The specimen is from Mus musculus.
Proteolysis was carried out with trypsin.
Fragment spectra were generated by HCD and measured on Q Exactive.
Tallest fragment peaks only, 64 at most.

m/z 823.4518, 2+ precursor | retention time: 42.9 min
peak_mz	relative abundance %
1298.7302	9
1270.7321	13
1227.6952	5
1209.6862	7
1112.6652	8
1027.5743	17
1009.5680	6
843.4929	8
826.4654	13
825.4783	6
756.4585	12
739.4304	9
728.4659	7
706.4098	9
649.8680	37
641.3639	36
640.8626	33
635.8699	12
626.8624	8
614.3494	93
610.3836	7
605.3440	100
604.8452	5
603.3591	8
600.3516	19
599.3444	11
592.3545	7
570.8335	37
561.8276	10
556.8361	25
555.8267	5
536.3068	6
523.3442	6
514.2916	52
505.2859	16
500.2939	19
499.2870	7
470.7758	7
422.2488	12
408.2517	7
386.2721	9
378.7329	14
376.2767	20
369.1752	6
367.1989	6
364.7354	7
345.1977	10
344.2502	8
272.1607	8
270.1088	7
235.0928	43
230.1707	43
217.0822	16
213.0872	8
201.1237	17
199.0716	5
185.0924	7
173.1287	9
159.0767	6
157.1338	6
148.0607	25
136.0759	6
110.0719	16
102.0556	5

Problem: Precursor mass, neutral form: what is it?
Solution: 1644.889 Da [(m/z − 1.00728) × 2].

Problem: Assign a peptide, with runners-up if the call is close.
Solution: (tmt)-RLQESPSLSALSE
Certainty: very high

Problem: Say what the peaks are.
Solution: 605.34 -> b9-H2O²⁺, 614.35 -> b9²⁺, 514.29 -> b7²⁺, 235.09 -> y2, 230.17 -> cleaved tag, 570.83 -> b8²⁺, 649.87 -> b10²⁺, 641.36 -> b10-H2O²⁺ isotope, 640.86 -> b10-H2O²⁺, 148.06 -> y1, 201.12 -> internal SL, 1027.57 -> b7, 217.08 -> y2-H2O, 505.29 -> b7-H2O²⁺, 1270.73 -> a10, 826.47 -> b5-NH3, 756.46 -> b4, 561.83 -> b8-H2O²⁺, 173.13 -> internal SL-CO, 1298.73 -> b10, 386.27 -> b1, 706.41 -> b11²⁺, 739.43 -> b4-NH3, 843.49 -> b5, 272.16 -> internal LSA, 470.78 -> b6²⁺, 1209.69 -> b9-H2O, 185.09 -> internal SP, 728.47 -> a4, 610.38 -> b3-NH3, 1009.57 -> b7-H2O, 825.48 -> b5-H2O, 159.08 -> internal SA, 1227.70 -> b9, 102.06 -> imm. E

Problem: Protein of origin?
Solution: Striated muscle-specific serine/threonine-protein kinase (Speg, Q62407), residues 2165 to 2177.

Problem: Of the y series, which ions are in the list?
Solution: y1 and y2.

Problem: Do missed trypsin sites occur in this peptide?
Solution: Missed sites: 1, after R1.